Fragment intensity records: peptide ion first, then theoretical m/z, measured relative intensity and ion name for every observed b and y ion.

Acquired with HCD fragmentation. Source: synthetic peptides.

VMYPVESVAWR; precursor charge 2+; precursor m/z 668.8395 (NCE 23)
175.1190 1 y1
231.1162 43 b2
361.1983 2 y2
394.1795 25 b3
423.7271 1 y7^2
432.2354 3 y3
472.2534 49 y8^2
491.2323 1 b4
531.3038 2 y4
553.7851 100 y9^2
590.3007 1 b5
618.3358 6 y5
619.3054 3 y10^2
719.3433 2 b6
747.3784 7 y6
806.3753 1 b7
846.4468 4 y7
905.4437 1 b8
943.4996 82 y8
976.4808 1 b9
1106.5629 22 y9
1162.5602 1 b10
1237.6034 1 y10

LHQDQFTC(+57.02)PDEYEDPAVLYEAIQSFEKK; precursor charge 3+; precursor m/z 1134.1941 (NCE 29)
147.1128 12 y1
251.1503 49 b2
275.2078 21 y2
379.2088 23 b3
404.2504 11 y3
494.2358 18 b4
551.3188 11 y4
621.8219 14 y10^2
622.2944 22 b5
638.3508 28 y5
678.3639 31 y11^2
727.8981 12 y12^2
766.4094 24 y6
769.3628 30 b6
811.9431 85 y14^2
870.4105 28 b7
879.4935 27 y7
889.8517 29 b14^2
950.5306 50 y8
973.8967 27 b16^2
1023.4309 16 b17^2
1030.4410 71 b8
1079.5731 46 y9
1079.9729 11 b18^2
1186.0707 30 y20^2
1242.6365 76 y10
1266.0859 13 y21^2
1316.6097 18 y22^2
1355.7206 100 y11
1371.5634 20 b11
1390.1440 14 y23^2
1525.8260 14 y13
1622.8788 47 y14
1663.6693 16 b13
1737.9058 14 y15
1778.6963 26 b14

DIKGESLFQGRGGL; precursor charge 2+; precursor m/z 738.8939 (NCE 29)
132.1019 1 y1
189.1234 1 y2
229.1183 4 b2
246.1448 1 y3
357.2133 3 b3
402.2459 1 y4
414.2347 7 b4
424.2429 1 y8^2
459.2674 15 y5
543.2773 10 b5
560.7909 1 y11^2
587.3260 13 y6
616.3251 11 b11^2
624.8384 100 y12^2
630.3093 3 b6
644.8359 1 b12^2
673.3466 2 b13^2
681.3804 28 y13^2
734.3944 25 y7
743.3934 3 b7
847.4785 10 y8
890.4618 1 b8
934.5105 26 y9
1018.5204 2 b9
1063.5531 10 y10
1120.5746 65 y11
1231.6429 1 b11
1248.6696 7 y12

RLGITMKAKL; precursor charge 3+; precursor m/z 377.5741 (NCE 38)
132.1019 14 y1
260.1969 24 y2
270.1924 12 b2
271.1765 3 b5^2
327.2139 100 b3
331.2340 13 y3
436.2628 1 b8^2
440.2980 38 b4
459.3289 14 y4
541.3456 14 b5
590.3694 3 y5
672.3862 9 b6
691.4171 2 y6
800.4811 4 b7

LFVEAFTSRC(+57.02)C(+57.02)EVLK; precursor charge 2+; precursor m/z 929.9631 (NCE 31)
147.1128 54 y1
260.1969 53 y2
261.1598 100 b2
359.2653 6 y3
360.2282 21 b3
489.2708 8 b4
560.3079 6 b5
685.8314 9 y11^2
750.3527 10 y12^2
750.8342 35 b12^2
799.8869 24 y13^2
873.4211 11 y14^2
1051.5023 12 y8
1152.5500 20 y9
1299.6184 21 y10
1370.6555 19 y11
1499.6981 24 y12
1500.6610 42 b12
1599.7294 30 b13

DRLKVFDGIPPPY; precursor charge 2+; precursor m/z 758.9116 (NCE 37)
182.0812 4 y1
272.1353 2 b2
279.1339 52 y2
376.1867 100 y3
385.2194 2 b3
473.2395 62 y4
513.3143 2 b4
571.3218 1 b10^2
612.3828 1 b5
619.8482 1 b11^2
759.4512 5 b6
874.4781 18 b7
931.4996 25 b8
1044.5836 20 b9
1141.6365 4 b10

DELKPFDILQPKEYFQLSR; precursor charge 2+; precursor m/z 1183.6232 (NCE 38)
175.1190 20 y1
245.0768 96 b2
262.1510 18 y2
503.2936 12 y4
583.3086 16 b5
650.3621 13 y5
813.4254 25 y6
940.9989 9 y15^2
1167.6157 100 y9
1295.6743 20 y10
1296.6835 29 b11
1408.7583 19 y11
1521.8424 10 y12
1880.9905 25 y15

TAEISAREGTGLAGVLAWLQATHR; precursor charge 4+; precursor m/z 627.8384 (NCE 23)
173.0921 37 b2
175.1190 2 y1
207.1164 1 y3^2
302.1347 24 b3
415.2187 6 b4
458.2302 1 b9^2
484.2627 2 y4
491.7645 2 y8^2
508.7540 2 b10^2
537.2647 4 b11^2
548.3065 3 y9^2
597.8408 2 y10^2
612.3212 4 y5
626.3515 12 y11^2
629.3253 2 b13^2
646.0219 3 y18^3
657.8361 2 b14^2
661.8701 9 y12^2
669.7009 9 y19^3
698.7116 50 y20^3
707.3702 2 b15^2
718.4120 3 y13^2
725.4053 3 y6
736.4063 42 y21^3
746.9228 5 y14^2
779.4205 100 y22^3
797.4467 3 y15^2
799.4308 3 b17^2
803.0995 10 y23^3
911.4846 3 y7
949.0125 3 b19^2
982.5217 2 y8

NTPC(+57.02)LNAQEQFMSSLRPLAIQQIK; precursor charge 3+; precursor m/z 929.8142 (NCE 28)
147.1128 9 y1
216.0979 69 b2
260.1969 10 y2
313.1506 6 b3
388.2554 9 y3
516.3140 7 y4
533.8402 3 y9^2
586.2654 7 b5
629.3981 4 y5
633.8983 8 y11^2
677.4142 14 y12^2
700.4352 3 y6
742.9345 10 y13^2
816.4687 16 y14^2
880.4980 21 y15^2
910.5720 14 y8
945.0193 38 y16^2
1009.0486 49 y17^2
1044.5671 65 y18^2
1101.5886 94 y19^2
1158.1306 59 y20^2
1238.1460 25 y21^2
1286.6724 100 y22^2

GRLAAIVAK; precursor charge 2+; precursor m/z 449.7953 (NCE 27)
147.1128 44 y1
214.1299 3 b2
218.1499 58 y2
291.6897 3 b6^2
317.2183 12 y3
341.2239 16 b7^2
469.2881 11 b5
501.3395 2 y5
572.3766 3 y6
582.3722 71 b6
681.4406 100 b7
685.4607 6 y7
752.4777 77 b8

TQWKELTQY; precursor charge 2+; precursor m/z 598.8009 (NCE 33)
182.0812 37 y1
230.1135 100 b2
310.1397 12 y2
337.1689 1 b5^2
393.7109 2 b6^2
411.1874 5 y3
416.1928 11 b3
524.2715 2 y4
544.2878 3 b4
653.3141 2 y5
673.3304 20 b5
781.4091 15 y6
786.4145 33 b6
887.4622 11 b7
967.4883 36 y7
1015.5208 4 b8

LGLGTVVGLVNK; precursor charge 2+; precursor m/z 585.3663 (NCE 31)
147.1128 9 y1
171.1128 27 b2
261.1557 31 y2
284.1969 9 b3
341.2183 6 b4
360.2242 21 y3
473.3082 6 y4
500.3135 2 y10^2
530.3297 52 y5
541.3344 4 b6
629.3981 70 y6
640.4028 3 b7
697.4243 1 b8
728.4665 36 y7
829.5142 29 y8
886.5356 100 y9
999.6197 15 y10
1056.6411 35 y11

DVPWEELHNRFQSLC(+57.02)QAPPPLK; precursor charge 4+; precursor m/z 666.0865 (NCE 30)
147.1128 10 y1
215.1026 17 b2
260.1969 3 y2
276.1812 14 y5^2
357.2496 6 y3
454.3024 22 y4
455.7444 3 y8^2
551.3552 84 y5
622.3923 14 y6
704.3303 5 b17^3
722.0371 2 y18^3
750.4509 11 y7
771.4165 3 y13^2
784.0635 7 y19^3
816.4145 100 y20^3
828.4379 6 y14^2
876.4286 5 b14^2
896.9674 8 y15^2
910.4815 4 y8
953.5095 3 y16^2
956.4440 8 b15^2
1018.0308 4 y17^2
1020.4733 6 b16^2
1055.9918 3 b17^2
1082.5520 8 y18^2
1175.5917 2 y19^2